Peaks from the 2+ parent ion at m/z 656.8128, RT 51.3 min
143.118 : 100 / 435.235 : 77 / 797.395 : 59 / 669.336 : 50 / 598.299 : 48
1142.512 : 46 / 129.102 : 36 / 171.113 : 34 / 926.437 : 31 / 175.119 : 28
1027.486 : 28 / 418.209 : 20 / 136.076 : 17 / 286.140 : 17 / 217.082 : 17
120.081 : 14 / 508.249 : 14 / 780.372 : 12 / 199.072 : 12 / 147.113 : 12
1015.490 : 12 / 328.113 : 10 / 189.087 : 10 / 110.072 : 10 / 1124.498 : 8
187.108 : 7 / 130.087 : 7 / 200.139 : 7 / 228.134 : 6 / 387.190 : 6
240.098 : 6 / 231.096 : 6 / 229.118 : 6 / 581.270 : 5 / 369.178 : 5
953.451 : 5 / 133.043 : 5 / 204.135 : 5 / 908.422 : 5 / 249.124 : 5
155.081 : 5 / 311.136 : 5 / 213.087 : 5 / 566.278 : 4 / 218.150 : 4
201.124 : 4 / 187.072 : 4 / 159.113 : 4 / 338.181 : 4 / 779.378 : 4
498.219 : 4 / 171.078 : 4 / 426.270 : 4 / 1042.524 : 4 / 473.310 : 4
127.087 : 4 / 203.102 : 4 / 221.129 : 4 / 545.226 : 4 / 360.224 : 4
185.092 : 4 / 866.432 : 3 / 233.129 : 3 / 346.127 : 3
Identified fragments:
| m/z | ion |
|---|---|
| 136.076 | imm Y |
| 143.118 | a2 |
| 171.113 | b2 |
| 175.119 | y1 |
| 189.087 | int. DT-CO |
| 199.072 | int. DT-H2O |
| 201.124 | int. ID-CO |
| 203.102 | int. TE-CO |
| 213.087 | int. TE-H2O |
| 217.082 | int. DT |
| 229.118 | int. ID |
| 231.096 | int. TE |
| 286.140 | b3 |
| 328.113 | int. DTE-H2O |
| 338.181 | y2 |
| 346.127 | int. DTE |
| 369.178 | b4-H2O |
| 387.190 | b4 |
| 418.209 | y3-NH3 |
| 435.235 | y3 |
| 498.219 | b5-H2O |
| 581.270 | y4-NH3 |
| 598.299 | y4 |
| 669.336 | y5 |
| 780.372 | y6-NH3 |
| 797.395 | y6 |
| 908.422 | y7-H2O |
| 926.437 | y7 |
| 1027.486 | y8 |
| 1124.498 | y9-H2O |
| 1142.512 | y9 |
Best candidate: GIDTEQAYPYR [0.99]
Mods: none
Observed mass: 1311.611 Da
Order not fixed by the main ion series: G1-I2

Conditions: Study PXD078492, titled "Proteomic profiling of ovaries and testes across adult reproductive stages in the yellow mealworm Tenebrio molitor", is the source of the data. The biological source of the sample is Tenebrio molitor. Conditions of this sample: material: ovary; time: 1 days post-eclosion. Digested with trypsin. Tandem mass spectra were obtained on Q Exactive HF by means of HCD fragmentation.